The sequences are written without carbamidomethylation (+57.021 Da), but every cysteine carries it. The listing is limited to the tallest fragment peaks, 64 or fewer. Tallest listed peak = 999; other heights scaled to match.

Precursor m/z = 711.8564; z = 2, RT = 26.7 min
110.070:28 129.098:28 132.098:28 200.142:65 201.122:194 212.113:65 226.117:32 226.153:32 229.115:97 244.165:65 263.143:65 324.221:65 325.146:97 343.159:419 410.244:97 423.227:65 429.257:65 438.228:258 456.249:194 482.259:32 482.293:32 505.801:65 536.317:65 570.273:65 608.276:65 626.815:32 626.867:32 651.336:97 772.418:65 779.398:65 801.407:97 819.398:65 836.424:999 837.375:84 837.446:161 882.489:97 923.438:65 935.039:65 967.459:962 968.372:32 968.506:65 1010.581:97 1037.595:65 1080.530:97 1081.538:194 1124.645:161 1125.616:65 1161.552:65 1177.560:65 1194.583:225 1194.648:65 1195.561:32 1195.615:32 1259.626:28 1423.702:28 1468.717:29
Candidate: EVNLMGQDLTFR
Certainty: confident, 99%
Modified residues: none
Formula: C61H99N17O20S
Explained intensity: 61%
Cleavages seen: 8 of 11
Measured neutral mass: 1421.698 Da
Fragment annotation:
  423.227 y3 +TFR
  536.317 y4 +L
  651.336 y5 +D
  779.398 y6 +Q
  836.424 y7 +G
  967.459 y8 +M
  1080.530 y9 +L
  1194.583 y10 +N
  229.115 b2 +EV
  343.159 b3 +N
  456.249 b4 +L
  819.398 y7-NH3
  1177.560 y10-NH3
  325.146 b3-H2O
  438.228 b4-H2O
  201.122 a2

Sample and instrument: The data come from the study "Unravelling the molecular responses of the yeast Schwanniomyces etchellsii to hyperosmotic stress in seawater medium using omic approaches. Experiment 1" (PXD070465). The protein sample was treated with trypsin for digestion. Spectra were acquired on TripleTOF 6600+.